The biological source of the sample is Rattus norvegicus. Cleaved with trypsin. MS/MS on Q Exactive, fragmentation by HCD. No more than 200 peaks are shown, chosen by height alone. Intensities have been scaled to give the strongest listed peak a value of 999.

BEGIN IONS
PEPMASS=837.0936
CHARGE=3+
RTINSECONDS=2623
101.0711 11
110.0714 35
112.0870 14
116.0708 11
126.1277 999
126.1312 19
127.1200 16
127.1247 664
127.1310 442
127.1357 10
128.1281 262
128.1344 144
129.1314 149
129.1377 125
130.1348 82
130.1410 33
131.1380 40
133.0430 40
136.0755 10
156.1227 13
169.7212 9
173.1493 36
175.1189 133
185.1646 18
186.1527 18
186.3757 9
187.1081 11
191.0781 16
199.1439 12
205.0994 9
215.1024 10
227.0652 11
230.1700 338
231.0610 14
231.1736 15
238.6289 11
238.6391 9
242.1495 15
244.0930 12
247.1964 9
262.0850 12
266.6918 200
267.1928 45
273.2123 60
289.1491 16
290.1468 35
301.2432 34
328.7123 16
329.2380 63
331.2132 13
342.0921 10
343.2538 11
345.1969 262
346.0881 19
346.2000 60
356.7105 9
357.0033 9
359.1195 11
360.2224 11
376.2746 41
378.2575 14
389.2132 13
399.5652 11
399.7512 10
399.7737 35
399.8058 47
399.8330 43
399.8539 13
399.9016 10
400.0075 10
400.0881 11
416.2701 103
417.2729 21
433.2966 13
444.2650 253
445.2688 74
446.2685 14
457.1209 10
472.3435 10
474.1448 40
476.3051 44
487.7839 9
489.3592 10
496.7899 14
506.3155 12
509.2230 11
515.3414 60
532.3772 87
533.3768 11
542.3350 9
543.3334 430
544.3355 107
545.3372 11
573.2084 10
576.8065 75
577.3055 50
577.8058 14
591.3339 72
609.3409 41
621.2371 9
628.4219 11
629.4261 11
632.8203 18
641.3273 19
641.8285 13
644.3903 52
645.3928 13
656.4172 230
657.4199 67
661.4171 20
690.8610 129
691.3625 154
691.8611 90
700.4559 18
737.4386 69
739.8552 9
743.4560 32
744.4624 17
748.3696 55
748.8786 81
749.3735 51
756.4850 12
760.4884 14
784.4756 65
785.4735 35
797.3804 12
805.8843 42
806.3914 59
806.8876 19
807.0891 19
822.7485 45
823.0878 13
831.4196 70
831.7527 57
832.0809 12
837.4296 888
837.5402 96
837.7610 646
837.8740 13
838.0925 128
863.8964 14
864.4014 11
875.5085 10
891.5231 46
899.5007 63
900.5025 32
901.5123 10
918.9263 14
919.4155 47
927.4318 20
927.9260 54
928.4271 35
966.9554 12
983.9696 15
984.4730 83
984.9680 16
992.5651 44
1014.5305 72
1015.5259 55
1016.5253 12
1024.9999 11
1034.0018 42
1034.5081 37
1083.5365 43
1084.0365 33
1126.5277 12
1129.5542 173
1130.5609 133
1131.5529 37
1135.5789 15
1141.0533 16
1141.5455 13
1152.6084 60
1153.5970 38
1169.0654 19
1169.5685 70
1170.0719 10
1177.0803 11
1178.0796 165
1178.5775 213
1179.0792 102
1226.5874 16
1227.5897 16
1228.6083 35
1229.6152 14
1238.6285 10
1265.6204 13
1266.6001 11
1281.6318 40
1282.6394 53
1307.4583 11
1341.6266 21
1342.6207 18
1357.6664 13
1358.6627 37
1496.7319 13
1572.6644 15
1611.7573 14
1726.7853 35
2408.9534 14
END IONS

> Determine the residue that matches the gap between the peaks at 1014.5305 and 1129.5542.
Taking the difference yields 115.0237, in agreement with aspartate (D), residue mass 115.0269.

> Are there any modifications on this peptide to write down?
Yes, the peptide bears a TMT 6/10/11-plex tag on the N-terminus, carbamidomethylation on C11 and a TMT 6/10/11-plex tag on K16.

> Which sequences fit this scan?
{"[TMT6plex]-DVVIQDDDVEC[Carbamidomethyl]TMVEK[TMT6plex]R": "99%"}

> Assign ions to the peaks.
* 101.07 = immonium Q
* 112.09 = immonium R-NH3
* 126.13 = reporter
* 126.13 = reporter
* 127.12 = reporter
* 127.12 = reporter
* 127.13 = reporter
* 127.14 = reporter
* 128.13 = reporter
* 128.13 = reporter
* 129.13 = reporter
* 129.14 = reporter
* 130.13 = reporter
* 130.14 = reporter
* 131.14 = reporter
* 133.04 = immonium C(cam)
* 175.12 = y1
* 187.11 = int(DV-CO)
* 199.14 = int(VV)
* 215.10 = int(DV)
* 230.17 = intact tag
* 231.06 = int(DD)
* 231.17 = intact tag iso1
* 242.15 = int(IQ)
* 244.09 = int(QD)
* 262.09 = int(C[Carbamidomethyl]T)
* 266.69 = y2²⁺
* 267.19 = y2²⁺ iso1
* 331.21 = y3²⁺
* 345.20 = b1
* 346.09 = int(DDD)
* 346.20 = b1 iso1
* 359.12 = int(QDD)
* 416.27 = a2
* 417.27 = a2 iso1
* 444.27 = b2
* 445.27 = b2 iso1
* 446.27 = b2 iso2
* 474.14 = int(QDDD)
* 487.78 = y6-H2O²⁺
* 496.79 = y6²⁺
* 515.34 = a3
* 532.38 = y2
* 533.38 = y2 iso1
* 543.33 = b3
* 544.34 = b3 iso1
* 545.34 = b3 iso2
* 576.81 = y7²⁺
* 577.31 = y7²⁺ iso1
* 577.81 = y7²⁺ iso2
* 628.42 = a4
* 632.82 = y8-NH3²⁺
* 641.33 = y8²⁺
* 641.83 = y8²⁺ iso1
* 644.39 = y3-NH3
* 645.39 = y3-NH3 iso1
* 656.42 = b4
* 657.42 = b4 iso1
* 661.42 = y3
* 690.86 = y9²⁺
* 691.36 = y9²⁺ iso1
* 691.86 = y9²⁺ iso2
* 739.86 = y10-NH3²⁺
* 743.46 = y4-NH3
* 744.46 = y4-NH3 iso1
* 748.37 = y10²⁺
* 756.49 = a5
* 760.49 = y4
* 784.48 = b5
* 785.47 = b5 iso1
* 797.38 = y11-NH3²⁺
* 805.88 = y11²⁺
* 806.39 = y11²⁺ iso1
* 806.89 = y11²⁺ iso2
* 831.42 = parent-NH3³⁺
* 831.75 = parent-NH3³⁺ iso1
* 832.08 = parent-NH3³⁺ iso2
* 891.52 = y5
* 899.50 = b6
* 900.50 = b6 iso1
* 901.51 = b6 iso2
* 918.93 = y13-NH3²⁺
* 927.43 = y13²⁺
* 983.97 = y14²⁺
* 992.57 = y6
* 1014.53 = b7
* 1015.53 = b7 iso1
* 1016.53 = b7 iso2
* 1025.00 = y15-NH3²⁺
* 1129.55 = b8
* 1130.56 = b8 iso1
* 1135.58 = y7-NH3
* 1152.61 = y7
* 1357.67 = b10